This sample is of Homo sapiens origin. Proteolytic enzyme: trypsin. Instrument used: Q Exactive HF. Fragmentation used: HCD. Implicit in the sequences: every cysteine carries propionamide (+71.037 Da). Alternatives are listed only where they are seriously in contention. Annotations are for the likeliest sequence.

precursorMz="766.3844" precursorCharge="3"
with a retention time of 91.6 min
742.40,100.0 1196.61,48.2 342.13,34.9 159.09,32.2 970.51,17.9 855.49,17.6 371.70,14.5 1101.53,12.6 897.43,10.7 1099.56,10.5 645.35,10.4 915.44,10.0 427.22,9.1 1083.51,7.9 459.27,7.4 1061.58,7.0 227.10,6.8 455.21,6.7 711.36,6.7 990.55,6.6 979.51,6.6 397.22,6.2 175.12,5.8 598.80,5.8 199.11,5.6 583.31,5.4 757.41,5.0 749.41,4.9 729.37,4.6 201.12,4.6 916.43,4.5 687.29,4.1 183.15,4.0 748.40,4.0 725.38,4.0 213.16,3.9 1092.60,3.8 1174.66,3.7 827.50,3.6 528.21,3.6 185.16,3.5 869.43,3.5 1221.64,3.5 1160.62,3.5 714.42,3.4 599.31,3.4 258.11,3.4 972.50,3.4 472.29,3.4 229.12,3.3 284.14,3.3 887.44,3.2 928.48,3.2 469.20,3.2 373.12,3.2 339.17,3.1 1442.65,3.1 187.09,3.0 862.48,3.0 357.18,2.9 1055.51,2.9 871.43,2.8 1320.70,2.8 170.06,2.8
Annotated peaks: y1 = 175.12; y4 = 459.27; y5 = 645.35; y6 = 742.40; y6^2 = 371.70; y7 = 855.49; y8 = 970.51; y9 = 1099.56; y10 = 1196.61; y10^2 = 598.80; b6 = 729.37; b7 = 915.44; b8 = 1101.53; b11 = 1442.65; y6-17 = 725.38; b3-18 = 373.12; b7-18 = 897.43; b8-18 = 1083.51; a7 = 887.44; internal PE-28 = 199.11; internal DI-28 = 201.12; internal PE = 227.10; internal DI = 229.12; internal WP = 284.14; internal PED = 342.13; internal PIW = 397.22; internal PEDI = 455.21; internal WPED = 528.21; internal PIWW = 583.31; immonium W = 159.09
Leading candidate: ESCKPIWWPEDIPWANVR
Chance of being right: 99%
Elemental formula: C107H153N27O28S
Precursor error: +9.3 ppm
Backbone bonds with an ion: 10 of 17
From protein: Nuclear respiratory factor 1 (NRF1, Q16656)
Position in protein: 227-244
Precursor neutral mass: 2296.131 Da